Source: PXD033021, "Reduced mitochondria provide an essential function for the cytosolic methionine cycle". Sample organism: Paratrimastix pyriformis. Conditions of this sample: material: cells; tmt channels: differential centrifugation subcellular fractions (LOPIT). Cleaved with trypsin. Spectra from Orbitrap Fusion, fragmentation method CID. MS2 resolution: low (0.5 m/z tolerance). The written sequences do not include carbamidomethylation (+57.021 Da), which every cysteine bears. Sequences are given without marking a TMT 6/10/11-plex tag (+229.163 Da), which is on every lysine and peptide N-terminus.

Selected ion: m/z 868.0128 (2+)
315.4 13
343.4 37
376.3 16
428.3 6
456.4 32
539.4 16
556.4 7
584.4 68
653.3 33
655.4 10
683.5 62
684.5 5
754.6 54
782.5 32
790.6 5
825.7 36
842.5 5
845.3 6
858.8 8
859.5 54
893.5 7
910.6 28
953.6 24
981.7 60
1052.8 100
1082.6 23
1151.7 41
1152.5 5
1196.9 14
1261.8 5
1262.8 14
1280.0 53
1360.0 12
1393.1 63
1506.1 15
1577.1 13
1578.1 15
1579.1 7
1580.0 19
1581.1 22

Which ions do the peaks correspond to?
y1 +K at 376.3, y2 +Y at 539.4, y3 +N at 653.3, y4 +E at 782.5, y5 +Q at 910.6, y6 +A at 981.7, y7 +A at 1052.8, y8 +V at 1151.7, y9 +Q at 1280.0, b1 +I at 343.4, b2 +I at 456.4, b3 +Q at 584.4, b4 +V at 683.5, b5 +A at 754.6, b6 +A at 825.7, b7 +Q at 953.6, b8 +E at 1082.6, b9 +N at 1196.9, b10 +Y at 1360.0, y5-NH3 at 893.5, y9-H2O at 1261.8, y9-NH3 at 1262.8, a1 at 315.4, a2 at 428.3, a3 at 556.4, a4 at 655.4, b4 iso1 at 684.5, y8 iso1 at 1152.5

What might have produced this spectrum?
IIQVAAQENYK
Estimated confidence: very high

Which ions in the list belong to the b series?
b1, b2, b3, b4, b5, b6, b7, b8, b9 and b10.

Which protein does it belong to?
AP-3 complex subunit delta (PAPYR_1973, A0ABQ9YMM5), residues 420 to 430.

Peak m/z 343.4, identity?
It is b1 at m/z 343.4: the first residue (I), charge 1+.

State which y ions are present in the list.
y1, y2, y3, y4, y5, y6, y7, y8 and y9.